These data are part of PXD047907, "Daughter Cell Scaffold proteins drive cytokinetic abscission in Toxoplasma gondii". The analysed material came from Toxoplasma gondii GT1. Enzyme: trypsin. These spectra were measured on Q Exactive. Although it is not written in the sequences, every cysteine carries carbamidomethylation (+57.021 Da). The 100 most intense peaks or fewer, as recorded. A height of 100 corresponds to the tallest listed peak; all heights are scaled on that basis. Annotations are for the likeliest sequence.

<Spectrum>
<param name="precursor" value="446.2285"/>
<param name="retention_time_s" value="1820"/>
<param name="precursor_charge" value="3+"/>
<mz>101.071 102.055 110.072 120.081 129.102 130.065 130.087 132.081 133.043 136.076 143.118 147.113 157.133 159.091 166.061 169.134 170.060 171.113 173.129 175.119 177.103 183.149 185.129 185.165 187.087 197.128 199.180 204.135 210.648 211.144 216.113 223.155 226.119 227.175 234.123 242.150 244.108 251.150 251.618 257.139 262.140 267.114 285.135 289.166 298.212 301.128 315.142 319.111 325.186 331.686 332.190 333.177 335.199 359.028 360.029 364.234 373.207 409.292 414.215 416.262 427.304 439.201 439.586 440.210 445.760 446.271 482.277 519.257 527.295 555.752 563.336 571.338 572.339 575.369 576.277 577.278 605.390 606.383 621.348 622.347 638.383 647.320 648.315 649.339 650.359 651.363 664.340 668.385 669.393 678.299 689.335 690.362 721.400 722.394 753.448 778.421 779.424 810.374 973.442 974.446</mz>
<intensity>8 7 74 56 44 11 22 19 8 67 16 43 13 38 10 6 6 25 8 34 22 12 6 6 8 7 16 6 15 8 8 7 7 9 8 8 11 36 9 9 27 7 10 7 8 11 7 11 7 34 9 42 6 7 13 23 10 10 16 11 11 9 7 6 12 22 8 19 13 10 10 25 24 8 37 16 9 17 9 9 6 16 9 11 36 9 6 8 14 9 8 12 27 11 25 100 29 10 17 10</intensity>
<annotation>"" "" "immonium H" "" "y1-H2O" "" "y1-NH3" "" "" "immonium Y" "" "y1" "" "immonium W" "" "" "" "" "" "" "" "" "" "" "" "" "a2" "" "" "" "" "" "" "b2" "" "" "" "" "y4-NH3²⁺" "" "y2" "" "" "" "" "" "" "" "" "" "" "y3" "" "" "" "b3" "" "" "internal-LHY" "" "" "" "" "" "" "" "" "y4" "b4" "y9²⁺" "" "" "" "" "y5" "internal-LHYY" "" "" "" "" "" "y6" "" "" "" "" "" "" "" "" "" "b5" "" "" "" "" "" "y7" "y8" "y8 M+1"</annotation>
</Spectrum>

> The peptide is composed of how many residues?
11 residues in total.

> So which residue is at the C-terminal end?
Lysine, written K.

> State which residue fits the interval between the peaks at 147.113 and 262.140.
Observed 115.027, residue mass 115.027, matched to aspartate (D).

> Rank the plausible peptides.
ILHYYAGWADK
Estimated confidence: 99%

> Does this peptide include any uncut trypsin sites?
No missed cleavages.